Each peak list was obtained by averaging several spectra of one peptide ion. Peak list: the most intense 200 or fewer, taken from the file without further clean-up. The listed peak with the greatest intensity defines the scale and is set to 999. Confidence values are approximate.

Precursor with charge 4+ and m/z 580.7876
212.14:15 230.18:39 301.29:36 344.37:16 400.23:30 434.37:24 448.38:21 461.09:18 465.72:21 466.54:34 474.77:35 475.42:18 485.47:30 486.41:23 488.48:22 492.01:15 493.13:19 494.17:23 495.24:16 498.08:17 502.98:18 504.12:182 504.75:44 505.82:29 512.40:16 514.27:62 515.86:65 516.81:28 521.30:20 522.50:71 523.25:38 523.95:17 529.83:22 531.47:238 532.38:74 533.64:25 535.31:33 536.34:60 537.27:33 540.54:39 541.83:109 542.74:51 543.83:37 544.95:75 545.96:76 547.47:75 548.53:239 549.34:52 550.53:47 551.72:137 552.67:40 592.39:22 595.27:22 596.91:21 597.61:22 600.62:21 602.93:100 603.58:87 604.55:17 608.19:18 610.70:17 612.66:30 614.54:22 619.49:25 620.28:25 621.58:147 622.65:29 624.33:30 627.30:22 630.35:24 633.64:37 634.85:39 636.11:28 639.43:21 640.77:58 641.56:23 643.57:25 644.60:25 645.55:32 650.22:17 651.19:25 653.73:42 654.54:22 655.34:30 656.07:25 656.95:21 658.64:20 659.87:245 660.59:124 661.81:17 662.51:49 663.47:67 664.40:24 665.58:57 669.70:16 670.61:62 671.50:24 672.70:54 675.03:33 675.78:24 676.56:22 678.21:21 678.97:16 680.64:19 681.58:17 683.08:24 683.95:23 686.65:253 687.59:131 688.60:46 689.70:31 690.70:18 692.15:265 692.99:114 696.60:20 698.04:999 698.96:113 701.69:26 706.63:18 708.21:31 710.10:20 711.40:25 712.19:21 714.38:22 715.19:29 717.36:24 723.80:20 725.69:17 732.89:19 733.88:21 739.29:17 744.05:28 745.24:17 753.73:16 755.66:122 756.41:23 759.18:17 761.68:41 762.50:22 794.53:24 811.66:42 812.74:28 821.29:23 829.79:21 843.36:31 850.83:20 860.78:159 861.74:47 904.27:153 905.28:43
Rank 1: TKNGLSPIHMAAQGDHLDC(cam)VR
Estimated confidence: near certain
Modifications: carbamidomethylation on C19; Share of listed intensity explained: 35%
Identified fragments: y19³⁺ 698.04 | y12²⁺ 686.65 | y18³⁺ 659.87 | b10-H2O²⁺ 531.47 | y13³⁺ 504.12 | y15²⁺ 860.78 | y16²⁺ 904.27 | y11²⁺ 621.58 | y13²⁺ 755.66 | y14³⁺ 541.83 | b5 514.27 | b2 230.18

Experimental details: Species of origin: Plasmodium falciparum. Precursors were fragmented using CID. Fragment tolerance: 0.5 m/z.